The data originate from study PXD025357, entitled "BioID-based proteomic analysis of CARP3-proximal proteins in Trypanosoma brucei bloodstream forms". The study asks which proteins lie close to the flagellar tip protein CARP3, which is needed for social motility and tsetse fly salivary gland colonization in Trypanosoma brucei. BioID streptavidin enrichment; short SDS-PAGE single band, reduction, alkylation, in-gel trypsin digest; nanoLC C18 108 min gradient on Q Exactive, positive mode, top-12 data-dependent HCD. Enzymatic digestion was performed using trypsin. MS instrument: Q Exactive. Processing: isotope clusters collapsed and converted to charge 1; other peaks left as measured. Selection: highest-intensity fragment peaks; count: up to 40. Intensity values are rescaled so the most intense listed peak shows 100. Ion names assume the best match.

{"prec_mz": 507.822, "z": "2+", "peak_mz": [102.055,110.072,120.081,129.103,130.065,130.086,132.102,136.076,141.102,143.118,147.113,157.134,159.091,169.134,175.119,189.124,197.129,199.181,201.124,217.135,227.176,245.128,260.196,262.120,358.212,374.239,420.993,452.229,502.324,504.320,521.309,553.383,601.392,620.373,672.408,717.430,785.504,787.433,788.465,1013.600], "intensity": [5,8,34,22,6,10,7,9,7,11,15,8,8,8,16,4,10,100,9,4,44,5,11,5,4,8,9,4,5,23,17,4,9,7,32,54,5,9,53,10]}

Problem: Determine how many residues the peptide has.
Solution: Its length is 9 residues.

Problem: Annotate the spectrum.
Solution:
120.081 → Imm-F
129.103 → y1-18
130.086 → y1-17
147.113 → y1
169.134 → internal PV-28
197.129 → internal PV
199.181 → a2
227.176 → b2
260.196 → y2
262.120 → internal FN
374.239 → y3
521.309 → y4
620.373 → y5
717.430 → y6
788.465 → y7

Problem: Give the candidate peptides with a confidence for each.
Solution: IIAPVFNLK (confident)

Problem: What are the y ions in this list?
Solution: y1, y2, y3, y4, y5, y6 and y7.